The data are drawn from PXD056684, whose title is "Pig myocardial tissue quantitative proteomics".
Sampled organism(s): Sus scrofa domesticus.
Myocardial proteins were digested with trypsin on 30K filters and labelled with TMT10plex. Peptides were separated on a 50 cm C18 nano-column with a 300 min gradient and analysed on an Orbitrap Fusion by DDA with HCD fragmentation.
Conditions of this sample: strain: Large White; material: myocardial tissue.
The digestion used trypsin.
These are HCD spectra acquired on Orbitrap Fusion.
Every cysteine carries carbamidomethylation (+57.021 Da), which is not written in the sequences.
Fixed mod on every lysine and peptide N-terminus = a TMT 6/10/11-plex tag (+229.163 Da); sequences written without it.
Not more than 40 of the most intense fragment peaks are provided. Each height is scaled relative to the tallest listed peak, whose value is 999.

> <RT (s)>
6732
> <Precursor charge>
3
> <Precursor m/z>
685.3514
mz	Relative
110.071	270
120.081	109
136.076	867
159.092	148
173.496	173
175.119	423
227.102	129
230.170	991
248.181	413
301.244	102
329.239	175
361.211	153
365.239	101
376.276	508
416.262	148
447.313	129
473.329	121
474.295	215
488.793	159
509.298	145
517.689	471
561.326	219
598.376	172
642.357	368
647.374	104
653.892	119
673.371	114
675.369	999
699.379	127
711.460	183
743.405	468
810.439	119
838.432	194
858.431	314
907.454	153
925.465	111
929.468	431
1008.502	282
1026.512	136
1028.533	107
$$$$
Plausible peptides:
1. MLSNYSTVADTPEIQR (0.99)
Formula: C85[13C]4H145N22[15N]O30S; Backbone bonds with an ion: 13 of 15; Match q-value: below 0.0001; Residues the ladder does not order: P12-E13, I14-Q15
Ion assignments: 136.076 imm Y, 175.119 y1, 227.102 internal-PE, 230.170 tag ion, 361.211 b1, 416.262 y3, 474.295 b2, 561.326 b3, 642.357 y5, 647.374 a4, 675.369 b4, 743.405 y6, 810.439 a5, 838.432 b5, 858.431 y7, 907.454 b6-H2O, 925.465 b6, 929.468 y8, 1008.502 b7-H2O, 1026.512 b7, 1028.533 y9